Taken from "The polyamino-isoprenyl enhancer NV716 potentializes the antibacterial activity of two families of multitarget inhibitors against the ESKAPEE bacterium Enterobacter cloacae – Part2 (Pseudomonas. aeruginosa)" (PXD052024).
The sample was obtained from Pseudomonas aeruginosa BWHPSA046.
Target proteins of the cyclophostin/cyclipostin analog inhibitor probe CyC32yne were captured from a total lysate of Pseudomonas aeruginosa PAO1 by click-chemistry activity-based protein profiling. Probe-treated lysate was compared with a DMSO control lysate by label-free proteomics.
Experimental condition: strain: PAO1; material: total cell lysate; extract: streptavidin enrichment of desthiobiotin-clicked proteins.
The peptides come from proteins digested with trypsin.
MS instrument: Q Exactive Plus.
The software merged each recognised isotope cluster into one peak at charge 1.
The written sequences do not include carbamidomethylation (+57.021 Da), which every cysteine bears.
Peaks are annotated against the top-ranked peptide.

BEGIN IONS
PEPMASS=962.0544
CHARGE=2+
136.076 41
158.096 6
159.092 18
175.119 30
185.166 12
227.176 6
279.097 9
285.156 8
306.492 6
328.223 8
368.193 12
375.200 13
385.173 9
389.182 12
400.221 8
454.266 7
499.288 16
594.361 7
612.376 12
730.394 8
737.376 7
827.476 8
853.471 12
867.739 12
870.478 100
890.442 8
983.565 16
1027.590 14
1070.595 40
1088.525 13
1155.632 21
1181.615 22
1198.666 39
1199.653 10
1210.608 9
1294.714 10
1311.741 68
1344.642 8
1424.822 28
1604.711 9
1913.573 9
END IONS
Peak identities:
- 175.119: y1
- 375.200: y3
- 870.478: y7
- 983.565: y8
- 1070.595: y9
- 1198.666: y10
- 1311.741: y11
- 1424.822: y12
- 285.156: b3
- 499.288: b5
- 612.376: b6
- 1181.615: y10-NH3
- 1294.714: y11-NH3
- 368.193: b4-H2O
- 594.361: b6-H2O
- 227.176: LL internal
- 328.223: TLL internal
- 400.221: GQTL internal
Plausible peptides:
#1 VGQTLLLQSLPNLK[+43.0058]AER (confidence 85%)
Mods: carbamylation on K14 | Calculated monoisotopic mass: 1922.0949 Da | Mass error: -0.3 ppm | Explained intensity: 63% | Bond coverage: 9 of 16 | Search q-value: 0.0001 | Order not shown by the fragments: V1-Q3, T4-L5, P11-K14, A15-E16